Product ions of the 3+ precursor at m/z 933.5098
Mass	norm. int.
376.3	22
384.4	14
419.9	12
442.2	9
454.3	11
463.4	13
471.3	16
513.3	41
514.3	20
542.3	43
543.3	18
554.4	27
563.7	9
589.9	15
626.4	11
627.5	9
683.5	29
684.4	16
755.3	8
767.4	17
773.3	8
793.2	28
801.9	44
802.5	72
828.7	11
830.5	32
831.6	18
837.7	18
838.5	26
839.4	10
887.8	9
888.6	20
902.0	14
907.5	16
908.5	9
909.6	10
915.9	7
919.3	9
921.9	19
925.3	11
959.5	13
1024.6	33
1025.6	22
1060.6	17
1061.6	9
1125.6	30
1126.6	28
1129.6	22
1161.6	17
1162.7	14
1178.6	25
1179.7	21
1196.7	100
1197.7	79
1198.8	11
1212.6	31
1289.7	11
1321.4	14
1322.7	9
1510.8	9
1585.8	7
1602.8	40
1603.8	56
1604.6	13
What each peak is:
y1: 376.3
y2: 513.3
y3: 626.4
y4: 683.5
y5: 830.5
y6: 959.5
y7: 1060.6
y8: 1161.6
y9: 1289.7
y12: 1602.8
y12(2+): 801.9
y13(2+): 837.7
y14(2+): 887.8
b2: 471.3
b3: 542.3
b5: 767.4
b5(2+): 384.4
b6: 838.5
b6(2+): 419.9
b7(2+): 463.4
b8: 1024.6
b9: 1125.6
b10: 1196.7
b13(2+): 755.3
y12-NH3: 1585.8
b7-H2O: 907.5
b10-H2O: 1178.6
b3 M+1: 543.3
y4 M+1: 684.4
y5 M+1: 831.6
b6 M+1: 839.4
b7-H2O M+1: 908.5
b8 M+1: 1025.6
y7 M+1: 1061.6
y8 M+1: 1162.7
b10 M+1: 1197.7
Putative IDs:
1) [+229.1629]-LQAPQASVTAPSEQTTEFGIHK[+229.1629] (high, 99%)
Modifications: a TMT 6/10/11-plex tag on the N-terminus and a TMT 6/10/11-plex tag on K22 | Elemental formula: C118[13C]8H202N30[15N]2O39 | Theoretical neutral mass: 2797.5016 Da | Cleavages seen: 17 of 21 | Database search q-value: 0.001

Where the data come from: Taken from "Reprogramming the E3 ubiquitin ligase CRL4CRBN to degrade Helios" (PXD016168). Origin (species): Homo sapiens. Sample conditions: run type: fraction series; strain: Jurkat; material: cells; health: T-cell acute lymphoblastic leukemia cell line; time: 4 hours; tmt channels: vehicle (DMSO) x3, ALV1 1 µM, ALV2 1 µM; fraction: 3. Proteins were cut into peptides with trypsin. How were the spectra acquired? On Orbitrap Fusion Lumos, using CID. Fragment m/z values are accurate only to about 0.5.